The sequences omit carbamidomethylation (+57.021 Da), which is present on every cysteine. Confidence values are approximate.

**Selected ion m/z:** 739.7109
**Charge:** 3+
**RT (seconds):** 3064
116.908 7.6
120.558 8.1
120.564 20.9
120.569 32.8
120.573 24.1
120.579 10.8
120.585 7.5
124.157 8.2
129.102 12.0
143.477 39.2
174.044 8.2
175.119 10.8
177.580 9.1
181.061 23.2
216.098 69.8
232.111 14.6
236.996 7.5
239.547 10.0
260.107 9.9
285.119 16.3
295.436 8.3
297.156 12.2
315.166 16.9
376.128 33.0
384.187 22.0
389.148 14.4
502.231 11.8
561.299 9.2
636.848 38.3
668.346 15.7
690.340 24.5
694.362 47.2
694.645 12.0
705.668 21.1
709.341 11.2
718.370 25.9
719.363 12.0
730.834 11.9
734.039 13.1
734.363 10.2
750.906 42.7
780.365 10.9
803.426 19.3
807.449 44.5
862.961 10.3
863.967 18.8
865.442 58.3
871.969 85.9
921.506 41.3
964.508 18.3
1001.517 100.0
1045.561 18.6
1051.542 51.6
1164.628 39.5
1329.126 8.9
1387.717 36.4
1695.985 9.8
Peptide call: SQCVELIDNINKIESEGLR
Confidence: 0.99
Lower-ranked matches: n/a
PTMs: only the fixed ones
Calculated monoisotopic mass: 2216.1107 Da
Explained intensity: 52%
Bonds covered: 12 of 18
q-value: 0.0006
From protein: Condensin complex subunit 1 (dpy-28, Q9U2M1)
Species: Caenorhabditis elegans
Measured neutral mass: 2216.111 Da
Peak labels: 175.12 = y1, 216.10 = b2, 232.11 = internal CV-CO, 260.11 = internal CV, 376.13 = b3, 389.15 = internal CVE, 502.23 = internal CVEL, 561.30 = y5, 636.85 = y11++, 690.34 = y6, 694.36 = y12++, 734.04 = prec-NH3+++, 750.91 = y13++, 803.43 = y7, 807.45 = y14++, 862.96 = y15-H2O++, 871.97 = y15++, 921.51 = y16++, 1001.52 = y17++, 1045.56 = y9, 1387.72 = y12

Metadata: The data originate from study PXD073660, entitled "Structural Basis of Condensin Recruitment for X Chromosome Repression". The biological material was derived from Caenorhabditis elegans. Experimental condition: treatment: BS3 cross-linking; dose: 0.5 mM BS3; extract: in-gel trypsin digest of cross-linked bands. The protease used was trypsin. Mass spectrometer: Orbitrap Ascend.